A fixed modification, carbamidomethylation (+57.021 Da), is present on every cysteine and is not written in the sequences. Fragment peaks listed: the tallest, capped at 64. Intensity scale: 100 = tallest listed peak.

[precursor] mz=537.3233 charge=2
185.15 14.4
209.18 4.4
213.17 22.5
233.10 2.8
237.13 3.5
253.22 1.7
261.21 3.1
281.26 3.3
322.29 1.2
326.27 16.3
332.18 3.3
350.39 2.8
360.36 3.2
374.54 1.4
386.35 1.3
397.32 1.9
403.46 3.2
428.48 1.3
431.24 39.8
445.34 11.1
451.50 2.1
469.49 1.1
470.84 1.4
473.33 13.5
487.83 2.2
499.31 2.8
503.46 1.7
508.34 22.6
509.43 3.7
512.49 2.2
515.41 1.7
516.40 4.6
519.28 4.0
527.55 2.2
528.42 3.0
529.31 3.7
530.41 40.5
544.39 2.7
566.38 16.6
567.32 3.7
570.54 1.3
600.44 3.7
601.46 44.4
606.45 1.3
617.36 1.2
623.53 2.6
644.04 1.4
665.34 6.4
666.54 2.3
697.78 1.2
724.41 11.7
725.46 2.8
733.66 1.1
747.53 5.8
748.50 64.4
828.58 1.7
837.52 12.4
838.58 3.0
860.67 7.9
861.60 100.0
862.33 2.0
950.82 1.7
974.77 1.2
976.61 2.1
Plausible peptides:
1) VILFAPTFR(+10.01) (prob. 0.99)
Mods: a heavy SILAC label on R9; Theoretical neutral mass: 1072.6309 Da; Precursor neutral mass: 1072.632 Da
Marked peaks: 185.15: y1, 332.18: y2, 530.41: y4, 601.46: y5, 748.50: y6, 861.60: y7, 431.24: y7(2+), 487.83: y8(2+), 213.17: b2, 326.27: b3, 473.33: b4, 544.39: b5, 623.53: b6-H2O, 724.41: b7-H2O, 445.34: a4, 516.40: a5, 528.42: precursor-H2O(2+), 725.46: b7-H2O+i

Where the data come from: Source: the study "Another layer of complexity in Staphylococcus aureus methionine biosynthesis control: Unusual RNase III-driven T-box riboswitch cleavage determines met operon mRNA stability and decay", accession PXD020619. Sample source (organism): Staphylococcus aureus subsp. aureus str. Newman. Digestion: trypsin. The fragmentation method was CID. Fragment tolerance: 0.5 m/z.